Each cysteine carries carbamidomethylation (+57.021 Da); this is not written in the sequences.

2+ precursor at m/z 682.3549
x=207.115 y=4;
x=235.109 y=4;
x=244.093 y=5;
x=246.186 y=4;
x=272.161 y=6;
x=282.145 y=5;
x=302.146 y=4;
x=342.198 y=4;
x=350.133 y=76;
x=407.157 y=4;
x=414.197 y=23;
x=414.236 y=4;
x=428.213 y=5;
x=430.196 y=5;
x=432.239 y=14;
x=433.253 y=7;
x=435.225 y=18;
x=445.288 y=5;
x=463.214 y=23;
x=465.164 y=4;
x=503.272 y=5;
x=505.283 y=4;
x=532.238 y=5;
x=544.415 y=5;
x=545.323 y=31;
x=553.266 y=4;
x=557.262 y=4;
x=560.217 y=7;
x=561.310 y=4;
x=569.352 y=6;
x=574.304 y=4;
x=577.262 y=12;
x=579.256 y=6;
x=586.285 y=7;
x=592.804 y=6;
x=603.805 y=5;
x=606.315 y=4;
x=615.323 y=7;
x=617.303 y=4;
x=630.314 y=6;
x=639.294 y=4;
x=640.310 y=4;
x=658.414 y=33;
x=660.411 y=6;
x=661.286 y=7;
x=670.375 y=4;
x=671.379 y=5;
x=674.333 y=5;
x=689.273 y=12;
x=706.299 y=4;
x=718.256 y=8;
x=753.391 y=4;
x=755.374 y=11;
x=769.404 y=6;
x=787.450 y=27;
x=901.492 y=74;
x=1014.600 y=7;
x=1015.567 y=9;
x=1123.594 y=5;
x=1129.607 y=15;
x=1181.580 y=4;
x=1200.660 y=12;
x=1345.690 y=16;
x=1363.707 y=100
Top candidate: YADLNELLDAVK (prob. 99%)
Modifications: none
Theoretical neutral mass: 1362.7031 Da
Mass error: -5.8 ppm
Explained intensity: 68%
Bond coverage: 9 of 11
From protein: Alcohol dehydrogenase zinc-binding domain protein (Amuc_2116, B2UPP7)
Position in protein: 235-246
Order not fixed by the main ion series: D9-A10, V11-K12
Peaks accounted for: 1363.707: precursor; 350.133: b3; 901.492: y8; 658.414: y6; 545.323: y5; 787.450: y7; 463.214: b4; 414.197: internal ADLN; 435.225: a4; 1129.607: y10; 432.239: y4; 1200.660: y11; 577.262: b5; 689.273: b6-NH3; 1014.600: y9; 244.093: internal NE; 706.299: b6; 207.115: a2; 246.186: y2; 235.109: b2; 414.236: y4-H2O

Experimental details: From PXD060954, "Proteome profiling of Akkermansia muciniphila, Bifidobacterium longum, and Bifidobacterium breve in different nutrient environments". The sample is from Akkermansia muciniphila ATCC BAA-835. Sample details: strain: ATCC BAA-835; treatment: monoculture; medium: BHI base medium; material: cell pellet; time: 24 h. Proteins were proteolysed with trypsin. Acquired on timsTOF Pro.